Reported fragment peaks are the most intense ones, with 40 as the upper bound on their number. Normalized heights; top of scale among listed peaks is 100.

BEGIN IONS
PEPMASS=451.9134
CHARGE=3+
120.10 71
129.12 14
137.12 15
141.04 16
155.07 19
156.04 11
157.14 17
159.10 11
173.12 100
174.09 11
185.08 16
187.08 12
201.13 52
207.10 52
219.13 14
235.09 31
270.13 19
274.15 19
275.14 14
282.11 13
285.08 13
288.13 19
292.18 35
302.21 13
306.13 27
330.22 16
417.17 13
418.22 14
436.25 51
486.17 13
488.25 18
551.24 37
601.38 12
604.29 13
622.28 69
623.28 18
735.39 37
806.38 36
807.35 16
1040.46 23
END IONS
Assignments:
155.07: y1 +K(+8.01)
292.18: y2 +H
436.25: y4 +GS
551.24: y5 +D
622.28: y6 +A
735.39: y7 +L
806.38: y8 +A
1040.46: y10 +SF
201.13: b2 +LS
488.25: b10^2+
137.12: y1-H2O
274.15: y2-H2O
418.22: y4-H2O
604.29: y6-H2O
173.12: a2
120.10: imm. F
623.28: y6 13C
807.35: y8 13C
First choice: LSLSFALADGSHK(+8.01), probability 0.99
Elemental formula: C54[13C]6H96N14[15N]2O19; Mass error: +0.3 ppm; Explained intensity: 63%; Cleavages seen: 10 of 12; Measured neutral mass: 1352.718 Da

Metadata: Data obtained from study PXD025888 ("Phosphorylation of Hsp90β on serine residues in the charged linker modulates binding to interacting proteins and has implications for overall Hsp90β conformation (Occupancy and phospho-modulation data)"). The sample is from Homo sapiens. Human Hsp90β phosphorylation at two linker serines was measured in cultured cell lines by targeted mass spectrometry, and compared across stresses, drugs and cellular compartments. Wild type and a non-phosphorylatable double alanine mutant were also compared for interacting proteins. The measurements were made on Orbitrap Fusion. Fragment masses are of low resolution, good to about 0.5 m/z.